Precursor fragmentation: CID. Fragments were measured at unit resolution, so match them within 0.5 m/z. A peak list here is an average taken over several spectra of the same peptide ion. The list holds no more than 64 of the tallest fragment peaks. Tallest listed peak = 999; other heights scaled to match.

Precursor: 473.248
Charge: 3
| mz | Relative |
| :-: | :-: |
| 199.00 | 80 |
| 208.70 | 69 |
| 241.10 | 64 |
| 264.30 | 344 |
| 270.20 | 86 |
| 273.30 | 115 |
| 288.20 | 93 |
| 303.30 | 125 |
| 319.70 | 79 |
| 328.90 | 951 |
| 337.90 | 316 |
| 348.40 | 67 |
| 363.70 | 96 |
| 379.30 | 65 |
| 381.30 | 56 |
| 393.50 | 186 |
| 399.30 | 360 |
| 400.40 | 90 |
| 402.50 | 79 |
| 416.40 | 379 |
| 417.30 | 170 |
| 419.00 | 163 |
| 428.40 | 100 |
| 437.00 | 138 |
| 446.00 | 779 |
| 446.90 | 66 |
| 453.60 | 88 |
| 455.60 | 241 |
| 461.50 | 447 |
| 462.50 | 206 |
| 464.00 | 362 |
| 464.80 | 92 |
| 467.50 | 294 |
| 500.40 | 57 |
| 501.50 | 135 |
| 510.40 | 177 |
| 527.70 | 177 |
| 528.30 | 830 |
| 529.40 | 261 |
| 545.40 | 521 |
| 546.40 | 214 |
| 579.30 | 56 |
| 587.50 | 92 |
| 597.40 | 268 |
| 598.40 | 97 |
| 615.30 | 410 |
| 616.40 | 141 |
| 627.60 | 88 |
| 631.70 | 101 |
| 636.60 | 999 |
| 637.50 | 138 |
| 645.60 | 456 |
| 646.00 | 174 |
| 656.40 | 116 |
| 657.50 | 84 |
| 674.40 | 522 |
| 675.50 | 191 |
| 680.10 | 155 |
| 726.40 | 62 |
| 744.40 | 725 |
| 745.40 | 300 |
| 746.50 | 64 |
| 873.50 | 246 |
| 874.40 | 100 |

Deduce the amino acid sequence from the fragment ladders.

Since the precursor at m/z 473.248 has charge 3+, its neutral mass is 1416.722 Da.

Series: y; read from: C-terminus; start: water plus a proton (19.018):
y2 303.30: +284.28 = maybe F + H, or H + M(+15.99), or K/Q + R; order not shown
y3 416.40: +113.10 = L/I
y4 545.40: +129.00 = E
y5 674.40: +129.00 = E
From the end of the y ladder to the whole peptide (MH+): 743.33 = a gap that this step does not resolve

In the b series, reading runs from the N-terminus and begins at a proton (1.007):
b2 270.20: +269.19 = maybe L/I + R; order not shown
b3 399.30: +129.10 = E
b4 528.30: +129.00 = E
b5 615.30: +87.00 = S
b6 744.40: +129.10 = E

Partial sequence: <gap 269.19>EESEEEL<gap 284.28>. Each L may be isoleucine.

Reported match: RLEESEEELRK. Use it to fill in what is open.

RL weighs 269.185, for the gap of 269.19.
RK weighs 284.196, for the gap of 284.28.
Peptide mass: 1416.721 Da (calculated).

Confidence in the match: high
Identified fragments:
208.70 → y3²⁺
270.20 → b2
273.30 → y4²⁺
303.30 → y2
337.90 → y5²⁺
363.70 → b6-H2O²⁺
381.30 → b3-H2O
399.30 → b3
400.40 → b3+i
402.50 → y6²⁺
416.40 → y3
428.40 → b7-H2O²⁺
446.00 → y7²⁺
467.50 → precursor-H2O³⁺
500.40 → a4
510.40 → y8²⁺ or b4-H2O
528.30 → b4
529.40 → b4+i
545.40 → y4
546.40 → y4+i
615.30 → b5
616.40 → b5+i
631.70 → y10²⁺
636.60 → b10²⁺
674.40 → y5
675.50 → y5+i
726.40 → b6-H2O
744.40 → b6
745.40 → b6+i
873.50 → b7 or y7-NH3